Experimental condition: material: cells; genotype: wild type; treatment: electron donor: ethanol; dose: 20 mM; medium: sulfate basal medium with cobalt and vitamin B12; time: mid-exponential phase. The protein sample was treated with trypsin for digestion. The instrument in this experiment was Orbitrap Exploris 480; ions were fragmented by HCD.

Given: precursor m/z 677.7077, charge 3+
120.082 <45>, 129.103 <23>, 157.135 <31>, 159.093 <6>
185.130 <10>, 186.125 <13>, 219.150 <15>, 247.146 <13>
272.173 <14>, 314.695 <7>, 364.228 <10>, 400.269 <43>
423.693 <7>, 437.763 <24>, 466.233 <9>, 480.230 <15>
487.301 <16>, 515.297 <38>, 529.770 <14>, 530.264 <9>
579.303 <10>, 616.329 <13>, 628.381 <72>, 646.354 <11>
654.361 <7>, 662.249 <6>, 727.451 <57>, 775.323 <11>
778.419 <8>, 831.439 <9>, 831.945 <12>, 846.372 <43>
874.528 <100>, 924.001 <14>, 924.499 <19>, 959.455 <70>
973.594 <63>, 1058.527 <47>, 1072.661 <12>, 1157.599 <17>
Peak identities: y(2) 272.173; y(3) 400.269; y(4) 515.297; y(5) 628.381; y(5)^2 314.695; y(6) 727.451; y(6)^2 364.228; y(7) 874.528; y(7)^2 437.763; y(8) 973.594; y(8)^2 487.301; y(9) 1072.661; y(14)^2 831.439; y(16)^2 924.001; b(2) 185.130; b(8) 846.372; b(8)^2 423.693; b(9) 959.455; b(9)^2 480.230; b(10) 1058.527; b(10)^2 529.770; b(11) 1157.599; b(11)^2 579.303; a(2) 157.135; int(GK) 186.125; int(VF-CO) 219.150; int(VF) 247.146; imm. F 120.082; y(14)^2 M+1 831.945; y(16)^2 M+1 924.499
Candidates, best first:
1. ALGKDMDDLVVFVLDKPR (confident)
PTMs: none; Molecular formula: C91H151N23O27S; Calculated mass: 2030.0870 Da; Mass error: +7.0 ppm; Explained intensity: 89%; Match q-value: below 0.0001; Observed mass: 2030.101 Da